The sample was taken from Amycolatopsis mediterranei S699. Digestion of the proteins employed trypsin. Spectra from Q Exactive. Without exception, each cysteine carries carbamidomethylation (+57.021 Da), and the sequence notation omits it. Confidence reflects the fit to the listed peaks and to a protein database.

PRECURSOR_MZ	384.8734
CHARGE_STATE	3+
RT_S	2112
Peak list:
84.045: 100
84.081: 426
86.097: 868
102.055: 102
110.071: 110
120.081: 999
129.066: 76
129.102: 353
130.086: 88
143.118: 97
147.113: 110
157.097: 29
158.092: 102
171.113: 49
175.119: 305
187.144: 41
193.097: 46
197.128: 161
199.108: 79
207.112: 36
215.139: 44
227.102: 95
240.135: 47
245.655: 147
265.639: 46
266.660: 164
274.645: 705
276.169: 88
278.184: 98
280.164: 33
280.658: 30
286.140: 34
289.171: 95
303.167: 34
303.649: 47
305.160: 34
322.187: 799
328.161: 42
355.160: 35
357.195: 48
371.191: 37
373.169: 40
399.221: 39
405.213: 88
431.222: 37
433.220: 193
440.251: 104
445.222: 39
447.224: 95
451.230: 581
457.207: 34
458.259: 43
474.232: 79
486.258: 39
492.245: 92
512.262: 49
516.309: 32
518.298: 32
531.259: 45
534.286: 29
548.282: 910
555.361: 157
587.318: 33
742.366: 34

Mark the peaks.
| m/z | ion |
|---|---|
| 84.045 | E-H2O immonium |
| 84.081 | K-NH3 immonium |
| 86.097 | L/I immonium |
| 102.055 | E immonium |
| 120.081 | F immonium |
| 158.092 | y1-NH3 |
| 175.119 | y1 |
| 199.108 | internal-PE-CO |
| 227.102 | internal-PE |
| 265.639 | y4-H2O++ |
| 274.645 | y4++ |
| 276.169 | b2 |
| 303.167 | b5++ |
| 305.160 | y2-NH3 |
| 322.187 | y2 |
| 405.213 | b3 |
| 433.220 | y3-H2O |
| 451.230 | y3 |
| 458.259 | internal-KELS |
| 518.298 | b4 |
| 531.259 | y4-NH3 |
| 548.282 | y4 |
| 587.318 | b5-H2O |

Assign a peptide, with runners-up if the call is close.
FKELSPEFR
Chance of being right: 0.98

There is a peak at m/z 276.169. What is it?
The signal at m/z 276.169 corresponds to b2, namely the first 2 residues (FK), charge 1+.

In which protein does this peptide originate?
Cytochrome P450 (RAM_03335, A0A9R0U625), residues 85 to 93.